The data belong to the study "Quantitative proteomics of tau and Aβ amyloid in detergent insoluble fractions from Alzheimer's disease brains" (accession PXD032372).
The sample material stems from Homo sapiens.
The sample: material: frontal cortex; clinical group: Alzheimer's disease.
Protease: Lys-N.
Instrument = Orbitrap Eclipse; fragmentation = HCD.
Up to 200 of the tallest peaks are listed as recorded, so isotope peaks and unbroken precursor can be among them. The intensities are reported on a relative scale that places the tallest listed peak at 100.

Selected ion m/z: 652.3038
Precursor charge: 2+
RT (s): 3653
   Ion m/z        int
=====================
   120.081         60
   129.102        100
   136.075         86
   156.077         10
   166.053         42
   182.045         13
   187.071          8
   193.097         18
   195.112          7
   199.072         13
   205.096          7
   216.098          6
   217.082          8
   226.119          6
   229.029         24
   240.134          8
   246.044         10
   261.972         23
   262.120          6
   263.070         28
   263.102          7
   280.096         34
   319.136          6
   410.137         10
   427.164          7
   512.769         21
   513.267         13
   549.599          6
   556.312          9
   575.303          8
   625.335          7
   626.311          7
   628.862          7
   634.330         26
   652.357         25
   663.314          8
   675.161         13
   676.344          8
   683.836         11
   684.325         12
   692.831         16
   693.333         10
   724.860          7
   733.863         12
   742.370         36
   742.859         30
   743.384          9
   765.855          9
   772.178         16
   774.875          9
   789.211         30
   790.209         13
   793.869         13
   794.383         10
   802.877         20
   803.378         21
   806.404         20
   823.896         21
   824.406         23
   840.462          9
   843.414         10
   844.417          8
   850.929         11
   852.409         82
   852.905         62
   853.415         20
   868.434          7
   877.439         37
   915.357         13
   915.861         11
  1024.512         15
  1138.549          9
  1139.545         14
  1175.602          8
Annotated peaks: 136.075 imm Y; 120.081 imm F; 166.053 y1; 877.439 b8; 280.096 y2; 263.070 y2-NH3; 806.404 b7; 1024.512 b9; 410.137 y3-NH3; 1138.549 b10; 556.312 b5; 427.164 y3; 626.311 b6-NH3; 625.335 b6-H2O; 226.119 b2-NH3; 216.098 y2-CH4SO
Proposed peptide: KNALESYAFNM(ox), secure
Mods: oxidation on M11 | Theoretical neutral mass: 1302.5914 Da | Bonds covered: 5 of 10 | Measured neutral mass: 1302.593 Da | Order not fixed by the main ion series: K1-E5, S6-Y7